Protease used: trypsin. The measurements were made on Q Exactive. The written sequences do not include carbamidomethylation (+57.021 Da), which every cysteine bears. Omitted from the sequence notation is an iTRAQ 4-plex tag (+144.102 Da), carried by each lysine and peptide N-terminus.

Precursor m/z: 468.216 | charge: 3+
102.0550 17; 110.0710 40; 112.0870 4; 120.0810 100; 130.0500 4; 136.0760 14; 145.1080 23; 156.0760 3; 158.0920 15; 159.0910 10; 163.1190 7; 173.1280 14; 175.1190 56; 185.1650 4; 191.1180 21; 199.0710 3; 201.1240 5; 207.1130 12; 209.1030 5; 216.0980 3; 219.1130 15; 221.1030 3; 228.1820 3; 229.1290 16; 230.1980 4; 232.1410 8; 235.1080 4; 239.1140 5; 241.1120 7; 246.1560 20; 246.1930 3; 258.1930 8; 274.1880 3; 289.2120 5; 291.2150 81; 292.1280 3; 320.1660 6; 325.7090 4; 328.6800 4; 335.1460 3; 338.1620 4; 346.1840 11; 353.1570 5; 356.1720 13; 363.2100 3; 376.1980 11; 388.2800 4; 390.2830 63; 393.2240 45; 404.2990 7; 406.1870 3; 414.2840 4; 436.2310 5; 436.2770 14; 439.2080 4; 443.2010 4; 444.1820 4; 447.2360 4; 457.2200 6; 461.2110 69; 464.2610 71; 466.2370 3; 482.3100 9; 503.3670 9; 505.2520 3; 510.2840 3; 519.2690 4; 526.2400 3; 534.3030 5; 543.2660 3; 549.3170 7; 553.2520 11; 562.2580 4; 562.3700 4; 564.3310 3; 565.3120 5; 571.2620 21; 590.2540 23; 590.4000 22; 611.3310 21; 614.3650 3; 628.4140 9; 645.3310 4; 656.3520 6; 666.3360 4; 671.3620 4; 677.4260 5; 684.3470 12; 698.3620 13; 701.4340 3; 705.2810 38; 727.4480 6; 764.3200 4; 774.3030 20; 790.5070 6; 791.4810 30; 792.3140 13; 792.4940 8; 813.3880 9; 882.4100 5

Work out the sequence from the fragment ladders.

The precursor at m/z 468.216 with charge 3+ has a neutral mass of 1401.626 Da.

Beginning at water plus a proton (19.018), read the y ions from the C-terminus:
y1 175.1190: +156.1012 = R
y2 246.1560: +71.0370 = A
y3 393.2240: +147.0680 = F
y4 464.2610: +71.0370 = A
y5 611.3310: +147.0700 = F
y6 698.3620: +87.0310 = S
y7 813.3880: +115.0260 = D
Delta mass, final y ion to intact peptide (MH+): 589.25 = a gap, left open

The b series goes from the N-terminus, and its starting value is a proton (1.007):
b1 232.1410: +231.1337 = S with the terminal +144.10
b2 346.1840: +114.0430 = N
b3 461.2110: +115.0270 = D
b4 590.2540: +129.0430 = E
b5 705.2810: +115.0270 = D
b6 792.3140: +87.0330 = S

The match is SNDEDSFAFAR (calculated mass 1401.628 Da).

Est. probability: 99%
Peak labels: imm. F 120.0810; y(4) 464.2610; b(3) 461.2110; y(1) 175.1190; y(3) 393.2240; b(5) 705.2810; tag ion 145.1080; b(4) 590.2540; int. FA-28 191.1180; y(5) 611.3310; b(6)-18 774.3030; y(2) 246.1560; imm. E 102.0550; y(2)-17 229.1290; y(1)-17 158.0920; int. FA 219.1130; y(6) 698.3620; b(6) 792.3140; int. SF-28 207.1130; b(2) 346.1840; y(3)-17 376.1980; y(7) 813.3880; b(1) 232.1410; y(9)(3+) 353.1570; y(4)-17 447.2360; a(4) 562.2580; int. SF 235.1080; a(6) 764.3200; imm. R-17 112.0870; b(3)-17 444.1820; b(3)-18 443.2010